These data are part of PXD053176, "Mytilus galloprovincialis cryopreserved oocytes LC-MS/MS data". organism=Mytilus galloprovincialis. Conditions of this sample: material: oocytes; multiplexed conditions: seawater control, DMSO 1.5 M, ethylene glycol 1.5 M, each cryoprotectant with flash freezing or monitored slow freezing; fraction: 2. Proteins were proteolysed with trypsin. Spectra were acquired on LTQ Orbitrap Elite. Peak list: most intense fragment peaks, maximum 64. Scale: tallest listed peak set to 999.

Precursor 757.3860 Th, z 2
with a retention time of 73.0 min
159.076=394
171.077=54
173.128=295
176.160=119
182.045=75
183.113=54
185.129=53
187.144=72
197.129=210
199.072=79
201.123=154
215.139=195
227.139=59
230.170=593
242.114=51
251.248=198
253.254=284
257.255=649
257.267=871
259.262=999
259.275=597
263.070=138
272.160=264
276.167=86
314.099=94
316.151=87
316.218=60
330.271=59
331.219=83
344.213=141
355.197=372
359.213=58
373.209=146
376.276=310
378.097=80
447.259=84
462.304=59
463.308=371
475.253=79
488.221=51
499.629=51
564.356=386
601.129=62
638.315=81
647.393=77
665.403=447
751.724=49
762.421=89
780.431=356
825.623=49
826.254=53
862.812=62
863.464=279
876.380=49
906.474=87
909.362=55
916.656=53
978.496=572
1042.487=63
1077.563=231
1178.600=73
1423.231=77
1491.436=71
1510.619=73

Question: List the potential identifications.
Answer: SALTVDM(+15.99)DTTSK(+229.16) (confident, 99%)

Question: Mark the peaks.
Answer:
  159.076 b2
  230.170 whole tag
  272.160 b3
  316.151 internal-TVD
  355.197 b4-18
  373.209 b4
  376.276 y1
  378.097 internal-DM(+15.99)D
  463.308 y2
  564.356 y3
  647.393 y4-18
  665.403 y4
  762.421 y5-18
  780.431 y5
  863.464 y6-64
  978.496 y7-64
  1042.487 y7
  1077.563 y8-64